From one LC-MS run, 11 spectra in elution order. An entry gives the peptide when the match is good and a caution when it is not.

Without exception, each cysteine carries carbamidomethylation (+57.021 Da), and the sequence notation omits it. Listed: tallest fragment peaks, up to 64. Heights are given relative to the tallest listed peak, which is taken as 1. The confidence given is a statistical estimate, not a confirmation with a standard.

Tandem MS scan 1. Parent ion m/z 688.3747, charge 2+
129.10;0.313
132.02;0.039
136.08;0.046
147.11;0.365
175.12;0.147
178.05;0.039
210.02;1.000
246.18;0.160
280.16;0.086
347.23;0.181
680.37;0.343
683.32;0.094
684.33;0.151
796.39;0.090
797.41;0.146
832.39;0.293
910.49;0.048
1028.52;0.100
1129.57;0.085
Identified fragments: 147.11 [y_1+]; 246.18 [y_2+]; 347.23 [y_3+]; 832.39 [b_8+]; 1028.52 [b_10+]; 1129.57 [b_11+]; 129.10 [y_1-H2O+]
Putative peptide: AMRDAVSTPVTVK picked at isotope +1
Reliability: 0.85
Molecular formula: C58H103N17O19S
Species: Pseudomonas putida

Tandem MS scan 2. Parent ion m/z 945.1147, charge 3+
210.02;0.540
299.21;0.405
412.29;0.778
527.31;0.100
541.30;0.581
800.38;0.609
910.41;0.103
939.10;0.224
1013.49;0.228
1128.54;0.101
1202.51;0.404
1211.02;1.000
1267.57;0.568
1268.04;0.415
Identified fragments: 541.30 [y_5+]; 800.38 [y_8+]; 1013.49 [y_10+]; 1128.54 [y_11+]; 1211.02 [y_21++]; 1267.57 [y_22++]; 299.21 [b_3+]; 412.29 [b_4+]; 910.41 [b_15++]; 1202.51 [y_21-NH3++]; 939.10 [precursor-NH3+++]
Putative peptide: LGKINDDARYYMTYDNVSGDHSGIK picked at isotope +1
Reliability: 0.90
Molecular formula: C122H186N34O42S
Species: Pseudomonas putida

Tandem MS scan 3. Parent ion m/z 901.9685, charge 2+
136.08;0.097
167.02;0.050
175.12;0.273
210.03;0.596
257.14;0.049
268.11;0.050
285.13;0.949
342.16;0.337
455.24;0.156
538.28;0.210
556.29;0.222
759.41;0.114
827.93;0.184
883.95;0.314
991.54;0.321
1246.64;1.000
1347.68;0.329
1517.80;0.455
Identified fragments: 175.12 [y_1+]; 1246.64 [y_11+]; 1347.68 [y_12+]; 1517.80 [y_14+]; 759.41 [y_14++]; 827.93 [y_15++]; 285.13 [b_2+]; 342.16 [b_3+]; 455.24 [b_4+]; 556.29 [b_5+]; 538.28 [b_5-H2O+]; 257.14 [a_2+]
Putative peptide: FHGLTPTSMKLEGLDR picked at isotope +1
Reliability: 0.90
Molecular formula: C79H128N22O24S
Species: Pseudomonas putida

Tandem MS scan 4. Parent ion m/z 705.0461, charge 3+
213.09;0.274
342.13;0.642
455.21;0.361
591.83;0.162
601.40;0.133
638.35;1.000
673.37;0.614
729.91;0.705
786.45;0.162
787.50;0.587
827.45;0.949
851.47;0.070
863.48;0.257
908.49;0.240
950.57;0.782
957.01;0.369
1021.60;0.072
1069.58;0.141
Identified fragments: 827.45 [y_7+]; 1069.58 [y_9+]; 591.83 [y_10++]; 673.37 [y_11++]; 729.91 [y_12++]; 786.45 [y_13++]; 908.49 [y_15++]; 957.01 [y_16++]; 638.35 [y_16+++]; 213.09 [PD internal]; 342.13 [PDE internal]; 455.21 [PDEI internal]
Putative peptide: AGAPDEILYINKPHIGTFR picked at isotope +1
Reliability: 0.90
Molecular formula: C97H150N26O27
Species: Pseudomonas putida

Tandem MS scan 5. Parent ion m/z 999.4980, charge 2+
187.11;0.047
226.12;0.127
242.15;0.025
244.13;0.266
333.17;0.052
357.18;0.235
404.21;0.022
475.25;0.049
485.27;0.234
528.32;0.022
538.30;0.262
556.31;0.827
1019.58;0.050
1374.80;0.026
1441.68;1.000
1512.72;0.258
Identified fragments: 333.17 [y_3+]; 404.21 [y_4+]; 475.25 [y_5+]; 1441.68 [y_13+]; 1512.72 [y_14+]; 242.15 [b_3+]; 357.18 [b_4+]; 485.27 [b_5+]; 556.31 [b_6+]; 244.13 [y_2-H2O+]; 538.30 [b_6-H2O+]
Putative peptide: AGIDKAPTTLDEFYAAADK picked at isotope +1
Reliability: 0.90
Molecular formula: C89H137N21O31
Species: Pseudomonas putida

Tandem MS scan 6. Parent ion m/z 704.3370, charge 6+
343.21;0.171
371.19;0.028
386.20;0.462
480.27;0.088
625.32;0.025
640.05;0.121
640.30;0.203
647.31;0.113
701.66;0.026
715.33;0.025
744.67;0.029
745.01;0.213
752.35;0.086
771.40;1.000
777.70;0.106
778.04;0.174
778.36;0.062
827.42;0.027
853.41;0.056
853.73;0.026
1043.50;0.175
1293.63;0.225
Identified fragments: 343.21 [y_3+]; 480.27 [y_4+]; 771.40 [y_7+]; 386.20 [y_7++]; 701.66 [y_18+++]; 744.67 [y_19+++]; 777.70 [y_20+++]; 371.19 [b_3+]; 1293.63 [b_11+]; 647.31 [b_11++]; 1043.50 [y_18-NH3++]; 745.01 [y_19+++ isotope]; 778.04 [y_20+++ isotope]
Putative peptide: IEQFFTHIGYGIAEGPEVEDDYHNFEALNIPGHHPAR picked at isotope +1
Reliability: 0.50

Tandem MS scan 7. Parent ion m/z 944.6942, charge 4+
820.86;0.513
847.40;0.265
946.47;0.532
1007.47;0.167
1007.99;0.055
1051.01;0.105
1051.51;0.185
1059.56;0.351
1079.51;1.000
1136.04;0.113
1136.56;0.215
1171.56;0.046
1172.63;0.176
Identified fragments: 1007.47 [y_17++]; 1079.51 [y_19++]; 1136.04 [y_20++]; 1171.56 [y_21++]
Putative peptide: KMSFYMQSLGEEAIGSGQALALNRTDMCFPTYR picked at isotope +3
Reliability: 0.40
Could also be: KMSFYMQSLGEEAIGSAQALALNRSDMCFPTYR picked at isotope +3 (confidence 0.15)

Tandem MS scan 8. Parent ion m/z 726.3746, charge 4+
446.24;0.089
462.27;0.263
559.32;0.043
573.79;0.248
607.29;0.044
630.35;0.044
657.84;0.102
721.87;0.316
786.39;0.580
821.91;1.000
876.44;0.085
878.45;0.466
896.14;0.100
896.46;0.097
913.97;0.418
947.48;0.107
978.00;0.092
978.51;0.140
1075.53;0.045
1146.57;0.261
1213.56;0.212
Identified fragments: 446.24 [y_4+]; 630.35 [y_6+]; 657.84 [y_12++]; 721.87 [y_13++]; 786.39 [y_14++]; 821.91 [y_15++]; 878.45 [y_16++]; 913.97 [y_17++]; 978.00 [y_18++]; 462.27 [b_4+]; 559.32 [b_5+]; 876.44 [b_8+]; 947.48 [b_9+]; 1075.53 [b_10+]; 1146.57 [b_11+]; 573.79 [b_11++]; 978.51 [y_18++ isotope]
Putative peptide: KGYLPTDTAQALAEQAERAEQALEAAR picked at isotope +1
Reliability: 0.90
Molecular formula: C123H201N37O44
Species: Pseudomonas putida

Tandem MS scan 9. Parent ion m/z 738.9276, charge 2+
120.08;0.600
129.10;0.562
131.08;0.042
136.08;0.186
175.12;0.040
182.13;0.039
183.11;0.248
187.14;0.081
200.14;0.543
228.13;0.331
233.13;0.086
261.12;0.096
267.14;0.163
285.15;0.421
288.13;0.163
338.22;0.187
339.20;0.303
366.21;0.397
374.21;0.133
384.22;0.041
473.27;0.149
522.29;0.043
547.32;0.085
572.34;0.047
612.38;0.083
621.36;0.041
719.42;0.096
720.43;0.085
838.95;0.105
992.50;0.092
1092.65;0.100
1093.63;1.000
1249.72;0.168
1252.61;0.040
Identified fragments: 522.29 [y_4+]; 621.36 [y_5+]; 720.43 [y_6+]; 1093.63 [y_9+]; 547.32 [y_9++]; 1249.72 [y_11+]; 228.13 [b_2+]; 285.15 [b_3+]; 384.22 [b_4+]; 129.10 [y_1-H2O+]; 267.14 [b_3-H2O+]; 366.21 [b_4-H2O+]; 200.14 [a_2+]; 233.13 [PY-CO internal]; 261.12 [PY internal]; 374.21 [PYI internal]; 473.27 [VPYI internal]; 572.34 [PYIVV internal]; 719.42 [PYIVVF internal]; 120.08 [Imm-F]; 136.08 [Imm-Y]
Putative peptide: QVGVPYIVVFLN[Deamidated]K
Reliability: 0.95
Molecular formula: C72H113N15O18
Precursor mass error: +1.2 ppm

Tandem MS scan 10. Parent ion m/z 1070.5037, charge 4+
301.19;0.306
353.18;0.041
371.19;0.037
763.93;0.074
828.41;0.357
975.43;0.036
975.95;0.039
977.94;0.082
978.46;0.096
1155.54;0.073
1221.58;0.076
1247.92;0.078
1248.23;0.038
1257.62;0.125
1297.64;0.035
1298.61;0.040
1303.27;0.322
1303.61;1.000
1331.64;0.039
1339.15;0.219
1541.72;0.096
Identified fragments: 301.19 [y_3+]; 828.41 [y_8+]; 975.43 [y_19++]; 1303.27 [y_36+++]; 371.19 [b_3+]; 353.18 [b_3-H2O+]; 1303.61 [y_36+++ isotope]
Putative peptide: EQLPAFEDEMNAAKVDWQLLSYGGAVHSFTDPNANMPGK picked at isotope +1
Reliability: 0.55

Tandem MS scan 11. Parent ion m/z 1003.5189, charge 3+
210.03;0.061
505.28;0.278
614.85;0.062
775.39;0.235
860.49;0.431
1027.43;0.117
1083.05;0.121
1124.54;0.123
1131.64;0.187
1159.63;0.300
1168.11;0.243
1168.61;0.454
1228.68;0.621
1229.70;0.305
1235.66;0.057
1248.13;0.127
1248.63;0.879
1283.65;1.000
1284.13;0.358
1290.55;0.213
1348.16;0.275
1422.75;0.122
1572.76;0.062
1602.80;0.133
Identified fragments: 505.28 [y_5+]; 860.49 [y_8+]; 1131.64 [y_11+]; 1228.68 [y_12+]; 614.85 [y_12++]; 1602.80 [y_16+]; 1159.63 [b_11+]; 775.39 [b_15++]
Putative peptide: AILDGVSKDFIVM[Oxidation]SGDDPTAVELILMGGK picked at isotope +1
Reliability: 0.90
Molecular formula: C132H219N31O44S2
Species: Pseudomonas putida

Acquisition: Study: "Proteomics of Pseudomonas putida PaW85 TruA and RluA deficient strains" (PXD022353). Sample species: Pseudomonas putida KT2440. Conditions of this sample: strain: PaW85 (KT2440 isogenic); material: whole cells; genotype: truA deletion; medium: M9 glucose + casamino acids; time: mid-log phase. Enzyme: trypsin. MS used: LTQ Orbitrap XL.